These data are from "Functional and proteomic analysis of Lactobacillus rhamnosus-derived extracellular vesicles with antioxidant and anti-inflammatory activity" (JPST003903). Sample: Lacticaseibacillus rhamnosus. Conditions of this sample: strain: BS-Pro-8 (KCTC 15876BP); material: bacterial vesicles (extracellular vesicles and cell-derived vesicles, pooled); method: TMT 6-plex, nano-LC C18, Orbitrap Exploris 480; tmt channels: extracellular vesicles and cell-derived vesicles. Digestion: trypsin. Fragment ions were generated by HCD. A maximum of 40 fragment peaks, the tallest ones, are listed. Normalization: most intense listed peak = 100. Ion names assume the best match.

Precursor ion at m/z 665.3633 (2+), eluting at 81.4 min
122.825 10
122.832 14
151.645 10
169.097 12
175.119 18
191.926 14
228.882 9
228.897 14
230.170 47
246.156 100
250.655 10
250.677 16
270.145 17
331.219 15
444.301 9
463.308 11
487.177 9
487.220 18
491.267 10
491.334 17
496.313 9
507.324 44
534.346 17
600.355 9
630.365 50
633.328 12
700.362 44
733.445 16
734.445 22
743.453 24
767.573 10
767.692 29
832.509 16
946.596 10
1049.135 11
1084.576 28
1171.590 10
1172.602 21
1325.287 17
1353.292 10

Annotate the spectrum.
y1 +R 175.12
y2 +A 246.16
y6 700.36
b1 +[+229.1629]-T 331.22
b2 +L 444.30
b4 +AD 630.37
b5 +L 743.45
b8 +PEN[+0.9840] 1084.58
cleaved tag 230.17

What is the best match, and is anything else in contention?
{"[+229.1629]-TLADLPEN[+0.9840]AR": "99%"}

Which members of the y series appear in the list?
y1, y2 and y6.

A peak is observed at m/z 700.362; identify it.
The signal at m/z 700.362 is annotated y6: the last 6 residues (LPENAR), charge 1+.

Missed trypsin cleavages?
No.

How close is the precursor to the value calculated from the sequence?
theoretical_mz=665.3642; error=-1.4 ppm.